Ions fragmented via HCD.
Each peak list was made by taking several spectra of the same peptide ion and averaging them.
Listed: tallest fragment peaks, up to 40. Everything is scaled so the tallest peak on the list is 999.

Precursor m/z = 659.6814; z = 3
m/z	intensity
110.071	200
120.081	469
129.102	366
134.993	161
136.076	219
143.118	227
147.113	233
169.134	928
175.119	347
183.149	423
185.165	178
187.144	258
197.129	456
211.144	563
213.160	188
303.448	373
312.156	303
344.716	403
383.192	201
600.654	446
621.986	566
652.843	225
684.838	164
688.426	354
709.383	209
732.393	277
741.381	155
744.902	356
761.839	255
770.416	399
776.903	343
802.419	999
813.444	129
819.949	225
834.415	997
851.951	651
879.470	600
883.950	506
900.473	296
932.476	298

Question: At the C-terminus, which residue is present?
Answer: It is arginine (R).

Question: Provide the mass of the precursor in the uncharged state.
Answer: A neutral mass of 1976.022 Da follows from (m/z − 1.00728) × 3.

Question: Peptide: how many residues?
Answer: Length: 17 residues.

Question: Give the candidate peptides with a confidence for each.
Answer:
1) LPVDALTM[+15.9949]M[+15.9949]GLDFPLRR, confident

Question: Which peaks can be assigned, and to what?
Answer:
mz,ion
802.419,y14-CH4SO++
834.415,y14++
851.951,y15-CH4SO++
621.986,y16+++
211.144,b2
883.950,y15++
120.081,immonium F
183.149,a2
344.716,y5++
744.902,y13-CH4SO++
688.426,y5
175.119,y1
776.903,y13++
312.156,internal PVD
932.476,y16++
900.473,y16-CH4SO++
652.843,y11-CH4SO++
709.383,y12-CH4SO++
383.192,internal PVDA
684.838,y11++
741.381,y12++